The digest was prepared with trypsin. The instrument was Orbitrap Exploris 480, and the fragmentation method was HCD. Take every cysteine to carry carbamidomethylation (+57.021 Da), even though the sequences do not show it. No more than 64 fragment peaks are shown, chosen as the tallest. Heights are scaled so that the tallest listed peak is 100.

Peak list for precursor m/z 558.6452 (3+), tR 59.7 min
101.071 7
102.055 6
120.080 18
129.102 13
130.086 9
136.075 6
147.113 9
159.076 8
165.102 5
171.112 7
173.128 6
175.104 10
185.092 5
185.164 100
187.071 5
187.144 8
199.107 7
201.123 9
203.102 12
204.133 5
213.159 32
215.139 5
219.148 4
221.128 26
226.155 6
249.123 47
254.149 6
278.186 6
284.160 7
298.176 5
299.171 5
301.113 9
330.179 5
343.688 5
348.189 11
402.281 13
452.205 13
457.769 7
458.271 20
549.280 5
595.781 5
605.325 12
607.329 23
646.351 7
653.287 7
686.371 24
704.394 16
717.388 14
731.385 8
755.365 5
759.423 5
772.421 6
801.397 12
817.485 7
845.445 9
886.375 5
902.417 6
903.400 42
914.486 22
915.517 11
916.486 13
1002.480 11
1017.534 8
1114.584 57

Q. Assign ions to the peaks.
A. 147.11 -> y(1), 402.28 -> y(3), 646.35 -> y(5), 717.39 -> y(6), 845.45 -> y(7), 916.49 -> y(8), 1017.53 -> y(9), 1114.58 -> y(10), 607.33 -> y(11) 2+, 731.39 -> y(13) 2+, 213.16 -> b(2), 129.10 -> y(1)-H2O, 130.09 -> y(1)-NH3, 549.28 -> y(10)-NH3 2+, 185.16 -> a(2), 171.11 -> int PT-CO, 173.13 -> int VT-CO, 199.11 -> int PT, 201.12 -> int VT, 221.13 -> int TF-CO, 249.12 -> int TF, 298.18 -> int VPT, 330.18 -> int VTF-H2O, 348.19 -> int VTF, 101.07 -> immonium Q, 102.06 -> immonium E, 120.08 -> immonium F

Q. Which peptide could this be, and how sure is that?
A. LVTFVPTAQAEDVRK
Match probability: 99%

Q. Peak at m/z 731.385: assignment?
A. m/z 731.385 is y(13) 2+: the last 13 residues (TFVPTAQAEDVRK), charge 2+.

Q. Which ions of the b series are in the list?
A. b2.

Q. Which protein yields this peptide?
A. GTP cyclohydrolase 1 type 2 homolog (BILFYP9_00157, A0A6N2XMB3, Bacteroides intestinalis), residues 135 to 149; it is shared, with other genes numbering 4.

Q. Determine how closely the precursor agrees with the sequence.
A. The theoretical value, m/z 558.6455, yields a relative error of -0.6 ppm.